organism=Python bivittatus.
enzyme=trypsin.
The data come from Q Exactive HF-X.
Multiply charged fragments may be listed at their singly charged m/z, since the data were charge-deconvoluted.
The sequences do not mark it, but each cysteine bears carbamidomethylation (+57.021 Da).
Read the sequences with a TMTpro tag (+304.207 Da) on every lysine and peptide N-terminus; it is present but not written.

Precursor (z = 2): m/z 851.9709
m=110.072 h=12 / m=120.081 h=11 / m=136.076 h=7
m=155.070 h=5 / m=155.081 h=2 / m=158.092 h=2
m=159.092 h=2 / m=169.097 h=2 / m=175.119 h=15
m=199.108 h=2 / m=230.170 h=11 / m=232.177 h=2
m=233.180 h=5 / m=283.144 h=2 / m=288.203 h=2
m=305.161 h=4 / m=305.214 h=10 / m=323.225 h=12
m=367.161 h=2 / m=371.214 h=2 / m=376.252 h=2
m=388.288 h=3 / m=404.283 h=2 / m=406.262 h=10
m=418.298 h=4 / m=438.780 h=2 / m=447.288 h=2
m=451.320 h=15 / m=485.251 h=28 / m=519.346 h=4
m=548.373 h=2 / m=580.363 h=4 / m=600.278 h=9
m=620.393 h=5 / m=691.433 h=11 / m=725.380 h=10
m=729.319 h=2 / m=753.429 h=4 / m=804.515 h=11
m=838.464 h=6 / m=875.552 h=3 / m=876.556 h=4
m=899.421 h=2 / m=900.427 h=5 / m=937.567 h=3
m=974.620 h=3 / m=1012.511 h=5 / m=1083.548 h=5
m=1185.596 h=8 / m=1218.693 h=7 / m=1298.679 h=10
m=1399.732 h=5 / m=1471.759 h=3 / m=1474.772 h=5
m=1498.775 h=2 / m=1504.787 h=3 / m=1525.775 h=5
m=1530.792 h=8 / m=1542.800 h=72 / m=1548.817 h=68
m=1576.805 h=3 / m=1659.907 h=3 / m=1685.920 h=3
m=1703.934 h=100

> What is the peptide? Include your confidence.
TLTALAVEDYFR
Estimated probability: 99%
Runners-up: nothing close

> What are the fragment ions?
  120.081 imm. F
  136.076 imm. Y
  158.092 y1-NH3
  175.119 y1
  305.161 y2-NH3
  305.214 whole tag
  406.262 b1
  485.251 y3
  519.346 b2
  600.278 y4
  620.393 b3
  691.433 b4
  729.319 y5
  804.515 b5
  875.552 b6
  899.421 y7
  974.620 b7
  1012.511 y8
  1083.548 y9
  1218.693 b9

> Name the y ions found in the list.
y1, y3, y4, y5, y7, y8 and y9.

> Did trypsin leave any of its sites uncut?
Count: 0.

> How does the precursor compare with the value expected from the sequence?
Theoretical m/z 851.9704; mass error +0.6 ppm.